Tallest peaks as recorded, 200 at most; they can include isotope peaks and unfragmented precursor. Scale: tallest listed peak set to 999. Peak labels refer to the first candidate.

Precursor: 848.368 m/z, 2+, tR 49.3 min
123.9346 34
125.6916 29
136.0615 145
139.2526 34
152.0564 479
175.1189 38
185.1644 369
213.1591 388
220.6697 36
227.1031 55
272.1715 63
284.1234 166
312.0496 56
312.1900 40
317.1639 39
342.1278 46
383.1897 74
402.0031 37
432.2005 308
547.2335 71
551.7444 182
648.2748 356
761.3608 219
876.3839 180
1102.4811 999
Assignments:
- 175.1189: y1+
- 185.1644: a2+
- 213.1591: b2+
- 227.1031: internal PE
- 272.1715: y2+
- 342.1278: internal DPE
- 432.2005: y3+
- 547.2335: y4+
- 551.7444: y9++
- 648.2748: y5+
- 761.3608: y6+
- 876.3839: y7+
- 1102.4811: y9+
Candidate sequences:
- IVVS(+79.97)DPEDITDC(+57.02)PR | secure, 99%
Modified residues: phosphorylation on S4 and carbamidomethylation on C12; Elemental formula: C67H111N18O29PS; Backbone bonds with an ion: 9 of 13; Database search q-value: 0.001; Taxon: Homo sapiens; Neutral mass: 1694.721 Da

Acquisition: Derived from Homo sapiens. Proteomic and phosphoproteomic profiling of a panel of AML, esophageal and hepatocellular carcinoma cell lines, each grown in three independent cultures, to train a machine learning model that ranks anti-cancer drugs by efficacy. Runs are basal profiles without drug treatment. Proteolytic enzyme: trypsin. Spectra were acquired on Q Exactive Plus.